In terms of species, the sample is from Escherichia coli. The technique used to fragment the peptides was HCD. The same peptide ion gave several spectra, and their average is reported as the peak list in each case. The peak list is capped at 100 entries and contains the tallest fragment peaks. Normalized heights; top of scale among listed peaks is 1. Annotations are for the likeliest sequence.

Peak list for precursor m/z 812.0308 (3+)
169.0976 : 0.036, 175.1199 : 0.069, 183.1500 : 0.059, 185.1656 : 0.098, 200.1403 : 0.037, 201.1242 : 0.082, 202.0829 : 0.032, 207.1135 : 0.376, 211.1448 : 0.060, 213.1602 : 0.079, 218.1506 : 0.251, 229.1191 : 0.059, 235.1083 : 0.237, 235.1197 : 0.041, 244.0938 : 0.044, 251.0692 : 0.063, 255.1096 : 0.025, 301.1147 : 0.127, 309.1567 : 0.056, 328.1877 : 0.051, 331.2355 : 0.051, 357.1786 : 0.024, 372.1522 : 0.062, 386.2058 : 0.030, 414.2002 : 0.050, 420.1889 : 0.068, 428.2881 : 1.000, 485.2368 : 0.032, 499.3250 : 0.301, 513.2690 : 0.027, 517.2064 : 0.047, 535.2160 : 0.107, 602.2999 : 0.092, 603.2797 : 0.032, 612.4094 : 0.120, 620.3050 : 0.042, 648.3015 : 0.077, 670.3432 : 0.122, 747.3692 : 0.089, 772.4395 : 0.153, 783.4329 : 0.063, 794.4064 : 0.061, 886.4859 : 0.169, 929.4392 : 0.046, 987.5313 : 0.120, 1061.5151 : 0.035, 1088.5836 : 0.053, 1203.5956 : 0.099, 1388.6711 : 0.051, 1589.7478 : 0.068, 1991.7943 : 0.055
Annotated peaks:
218.15 → y2 +AK
331.24 → y3 +L
428.29 → y4 +P
499.33 → y5 +A
612.41 → y6 +L
772.44 → y7 +C[Carbamidomethyl]
886.49 → y8 +N
987.53 → y9 +T
1088.58 → y10 +T
235.11 → b2 +YA
420.19 → b4 +GQ
535.22 → b5 +D
648.30 → b6 +I
747.37 → b7 +V
200.14 → y2-H2O
201.12 → y2-NH3
1388.67 → y13-H3PO4
1589.75 → y15-H3PO4
517.21 → b5-H2O
207.11 → a2
620.31 → a6
169.10 → internal AP
183.15 → internal PL-CO
185.17 → internal IV-CO
202.08 → internal SN
211.14 → internal PL
213.16 → internal IV
229.12 → internal DI
244.09 → internal QD
301.11 → internal GQD
328.19 → internal DIV
357.18 → internal QDI
372.15 → internal AGQD
414.20 → internal GQDI
Shortlist:
- YAGQDIVSNAS[Phospho]C[Carbamidomethyl]TTNC[Carbamidomethyl]LAPLAK - 80%
- YAGQDIVS[Phospho]NASC[Carbamidomethyl]TTNC[Carbamidomethyl]LAPLAK - 15%
The fragments leave the site open.